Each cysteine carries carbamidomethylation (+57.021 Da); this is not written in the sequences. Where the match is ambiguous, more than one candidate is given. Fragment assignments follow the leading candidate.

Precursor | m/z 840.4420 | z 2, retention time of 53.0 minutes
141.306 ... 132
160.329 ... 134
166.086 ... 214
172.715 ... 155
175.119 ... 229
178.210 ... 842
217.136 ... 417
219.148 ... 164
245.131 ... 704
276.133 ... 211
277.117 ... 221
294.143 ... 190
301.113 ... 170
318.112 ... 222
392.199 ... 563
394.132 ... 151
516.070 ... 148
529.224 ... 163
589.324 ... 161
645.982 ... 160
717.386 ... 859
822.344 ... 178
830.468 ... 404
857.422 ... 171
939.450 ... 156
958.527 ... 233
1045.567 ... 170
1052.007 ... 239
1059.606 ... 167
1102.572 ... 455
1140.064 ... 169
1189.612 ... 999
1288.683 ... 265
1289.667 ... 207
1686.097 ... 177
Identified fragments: y12 = 1189.612 | y7 = 717.386 | b2 = 245.131 | b3 = 392.199 | y11 = 1102.572 | a2 = 217.136 | y8 = 830.468 | y13 = 1288.683 | y9 = 958.527 | y1 = 175.119 | y10 = 1045.567 | y5 = 589.324
Possible sequences:
1. IMFVSGSQLGAELATR 0.99
Formula: C73H122N20O23S; Error: -1.1 ppm; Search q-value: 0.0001; Neutral mass: 1678.869 Da; Order taken from the database: I1-M2, G10-A11, E12-T15

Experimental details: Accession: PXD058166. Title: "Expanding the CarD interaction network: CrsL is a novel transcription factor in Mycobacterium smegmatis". Sample source (organism): Mycolicibacterium smegmatis. Conditions of this sample: material: cells; genotype: ApeB-FLAG; treatment: anhydrotetracycline induction; dose: 10 ng/mL anhydrotetracycline; time: stationary phase (24 h); medium: Middlebrook 7H9 with 0.2% glycerol and 0.05% Tween 80; extract: anti-FLAG immunoprecipitation eluate. Protein digestion was performed with trypsin. The fragmentation method was HCD, and the measurements were made on Orbitrap Fusion Lumos.